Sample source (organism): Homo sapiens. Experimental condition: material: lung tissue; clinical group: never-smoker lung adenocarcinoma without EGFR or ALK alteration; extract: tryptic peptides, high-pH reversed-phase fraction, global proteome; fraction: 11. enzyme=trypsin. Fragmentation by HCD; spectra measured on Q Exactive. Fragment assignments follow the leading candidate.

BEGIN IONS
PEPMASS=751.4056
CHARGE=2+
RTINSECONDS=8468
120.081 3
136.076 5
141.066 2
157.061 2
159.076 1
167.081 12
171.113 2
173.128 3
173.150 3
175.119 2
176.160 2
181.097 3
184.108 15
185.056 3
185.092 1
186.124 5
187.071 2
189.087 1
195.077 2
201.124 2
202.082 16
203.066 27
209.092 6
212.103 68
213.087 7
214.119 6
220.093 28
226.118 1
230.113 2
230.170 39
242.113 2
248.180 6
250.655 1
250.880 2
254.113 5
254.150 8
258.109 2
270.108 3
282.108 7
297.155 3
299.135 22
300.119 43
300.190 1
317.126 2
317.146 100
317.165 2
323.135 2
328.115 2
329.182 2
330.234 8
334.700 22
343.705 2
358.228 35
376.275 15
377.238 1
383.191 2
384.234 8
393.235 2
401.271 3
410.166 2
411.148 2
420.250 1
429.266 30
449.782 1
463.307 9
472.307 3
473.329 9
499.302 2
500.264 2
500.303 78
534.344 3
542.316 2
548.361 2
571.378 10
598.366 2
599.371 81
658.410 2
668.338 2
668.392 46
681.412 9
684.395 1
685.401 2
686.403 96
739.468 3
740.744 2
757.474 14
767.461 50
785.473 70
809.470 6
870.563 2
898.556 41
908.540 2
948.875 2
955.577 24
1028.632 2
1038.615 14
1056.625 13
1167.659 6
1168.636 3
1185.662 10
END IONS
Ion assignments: 141.066 is internal GT-H2O | 159.076 is internal GT | 171.113 is internal AV | 184.108 is internal PN-CO | 202.082 is y(2)-H2O | 203.066 is y(2)-NH3 | 212.103 is internal PN | 220.093 is y(2) | 230.170 is whole tag | 299.135 is y(3)-H2O | 300.119 is y(3)-NH3 | 300.190 is internal SVL | 317.146 is y(3) | 329.182 is internal AAVS | 330.234 is a(1) | 358.228 is b(1) | 401.271 is a(2) | 429.266 is b(2) | 472.307 is a(3) | 500.303 is b(3) | 571.378 is a(4) | 599.371 is b(4) | 658.410 is a(5) | 668.392 is b(5)-H2O | 686.403 is b(5) | 757.474 is a(6) | 767.461 is b(6)-H2O | 785.473 is b(6) | 870.563 is a(7) | 898.556 is b(7) | 955.577 is b(8) | 1028.632 is a(9) | 1038.615 is b(9)-H2O | 1056.625 is b(9) | 1167.659 is b(10)-H2O | 1168.636 is b(10)-NH3 | 1185.662 is b(10)
First choice: (tmt)-QAAVSVLGTEPNS - 0.99
PTMs: a TMT 6/10/11-plex tag on the N-terminus; Formula: C61[13C]4H109N16[15N]O23; Share of listed intensity explained: 81%; Bond coverage: 11 of 12; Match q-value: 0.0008; Residues whose order the peaks leave open: N12-S13